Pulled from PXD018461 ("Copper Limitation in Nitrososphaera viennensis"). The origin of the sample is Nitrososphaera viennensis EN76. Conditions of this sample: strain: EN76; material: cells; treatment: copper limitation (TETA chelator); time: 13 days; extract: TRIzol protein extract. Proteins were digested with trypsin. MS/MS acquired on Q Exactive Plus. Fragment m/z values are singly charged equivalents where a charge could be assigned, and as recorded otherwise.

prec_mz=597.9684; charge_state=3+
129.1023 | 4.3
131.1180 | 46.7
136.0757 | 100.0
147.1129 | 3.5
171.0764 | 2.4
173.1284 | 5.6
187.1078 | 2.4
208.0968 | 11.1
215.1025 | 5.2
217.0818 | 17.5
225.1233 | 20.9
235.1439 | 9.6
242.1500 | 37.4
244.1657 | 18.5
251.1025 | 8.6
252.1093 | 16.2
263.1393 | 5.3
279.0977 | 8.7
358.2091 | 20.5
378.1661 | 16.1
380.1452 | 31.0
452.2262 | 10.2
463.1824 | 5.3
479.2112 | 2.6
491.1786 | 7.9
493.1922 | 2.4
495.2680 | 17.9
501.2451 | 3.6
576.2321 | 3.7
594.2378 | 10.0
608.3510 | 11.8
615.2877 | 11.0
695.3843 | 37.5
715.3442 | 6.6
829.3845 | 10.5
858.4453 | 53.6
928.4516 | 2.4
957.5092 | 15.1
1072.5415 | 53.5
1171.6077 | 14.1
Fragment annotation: 147.1129: y1+ | 244.1657: y2+ | 358.2091: y3+ | 495.2680: y4+ | 608.3510: y5+ | 695.3843: y6+ | 858.4453: y7+ | 957.5092: y8+ | 1072.5415: y9+ | 1171.6077: y10+ | 242.1500: b2+ | 129.1023: y1-H2O+ | 225.1233: b2-NH3+ | 187.1078: VD-CO internal | 215.1025: VD internal | 217.0818: TD internal | 235.1439: YV-CO internal | 251.1025: YS internal | 252.1093: HN internal | 263.1393: YV internal | 279.0977: DY internal | 378.1661: DYV internal | 380.1452: TDY internal | 452.2262: SLHN internal | 479.2112: TDYV internal | 493.1922: DYVD internal | 501.2451: YSLH internal | 136.0757: immonium Y
Candidate sequences:
1. LQTDYVDVYSLHNPK (prob. 99%)
PTMs: none; Calculated mass: 1790.8839 Da; Error: -0.3 ppm; Intensity explained: 82%; Bond coverage: 11 of 14; Source protein: Voltage-gated potassium channel beta subunit family protein (NVIE_029640, A0A060HW33); Organism: Nitrososphaera viennensis; Order not shown by the fragments: L1-Q2, T3-Y5